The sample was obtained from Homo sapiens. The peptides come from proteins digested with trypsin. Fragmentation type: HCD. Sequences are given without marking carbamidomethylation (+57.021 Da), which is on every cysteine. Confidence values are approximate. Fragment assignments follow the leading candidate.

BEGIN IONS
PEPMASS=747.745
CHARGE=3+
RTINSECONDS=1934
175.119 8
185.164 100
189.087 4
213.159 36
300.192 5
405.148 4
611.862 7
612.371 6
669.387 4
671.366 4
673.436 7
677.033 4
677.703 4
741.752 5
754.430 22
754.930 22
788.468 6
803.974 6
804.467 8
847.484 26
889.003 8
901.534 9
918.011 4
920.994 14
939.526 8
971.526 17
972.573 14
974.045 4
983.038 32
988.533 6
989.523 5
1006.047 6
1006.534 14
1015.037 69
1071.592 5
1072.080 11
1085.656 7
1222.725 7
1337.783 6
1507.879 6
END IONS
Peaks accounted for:
175.119 → y1 +R
673.436 → y5
788.468 → y6 +D
901.534 → y7 +L
972.573 → y8 +A
1085.656 → y9 +L
1222.725 → y10 +H
611.862 → y10(2+)
669.387 → y11(2+) +D
1507.879 → y13 +GI
754.430 → y13(2+)
803.974 → y14(2+) +V
847.484 → y15(2+) +S
920.994 → y16(2+) +M[+15.9949]
971.526 → y17(2+) +T
1015.037 → y18(2+) +S
677.033 → y18(3+)
1071.592 → y19(2+) +I
213.159 → b2 +VI
300.192 → b3 +S
889.003 → y16-64(2+)
939.526 → y17-64(2+)
983.038 → y18-64(2+)
1006.047 → y18-18(2+)
1006.534 → y18-17(2+)
185.164 → a2
741.752 → prec-18(3+)
189.087 → internal ST
754.930 → y13(2+) isotope
Plausible peptides:
* VISTM[+15.9949]SVGIDHLALDEIKKR - 99%
Modified residues: oxidation on M5; Molecular formula: C97H169N27O31S; Monoisotopic mass: 2240.2199 Da; Bond coverage: 15 of 19; Species: Homo sapiens; Observed mass: 2240.213 Da; Order taken from the database: G8-I9, E16-K19